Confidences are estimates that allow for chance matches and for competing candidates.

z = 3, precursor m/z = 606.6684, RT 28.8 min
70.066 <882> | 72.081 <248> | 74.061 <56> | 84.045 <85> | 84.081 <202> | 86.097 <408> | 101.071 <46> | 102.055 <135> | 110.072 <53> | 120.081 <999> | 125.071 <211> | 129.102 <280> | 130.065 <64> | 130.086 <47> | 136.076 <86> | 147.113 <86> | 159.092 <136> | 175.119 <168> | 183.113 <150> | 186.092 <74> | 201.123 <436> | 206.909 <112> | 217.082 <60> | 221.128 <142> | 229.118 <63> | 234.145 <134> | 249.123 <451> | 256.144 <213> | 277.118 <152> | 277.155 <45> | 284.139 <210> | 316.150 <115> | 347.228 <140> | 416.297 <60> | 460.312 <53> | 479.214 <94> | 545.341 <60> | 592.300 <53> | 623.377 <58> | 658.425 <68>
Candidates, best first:
1. EVPWTFGGGTKLEIKR [90%]
Formula: C84H132N22O23; Monoisotopic mass: 1816.9836 Da; Precursor error: -0.1 ppm; Protein match: Ig Kappa light chain (25E2, A0AA50Q9H5); Protein's organism: Mus musculus; Precursor neutral mass: 1816.983 Da; Order taken from the database: E1-V2, P3-K11, I14-K15
Annotated peaks: 175.119 = y1; 416.297 = y3; 545.341 = y4; 658.425 = y5; 229.118 = b2; 102.055 = a1; 201.123 = a2; 221.128 = internal TF-CO; 249.123 = internal TF; 256.144 = internal PW-CO; 284.139 = internal PW; 70.066 = P immonium; 72.081 = V immonium; 74.061 = T immonium; 84.045 = E-H2O immonium; 84.081 = K-NH3 immonium; 86.097 = L/I immonium; 120.081 = F immonium; 159.092 = W immonium

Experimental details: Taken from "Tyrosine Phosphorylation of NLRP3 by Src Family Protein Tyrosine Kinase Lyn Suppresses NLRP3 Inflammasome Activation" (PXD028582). The sample was sourced from Mus musculus. Peptides were produced with trypsin as the protease. Instrument for these spectra: Q Exactive HF.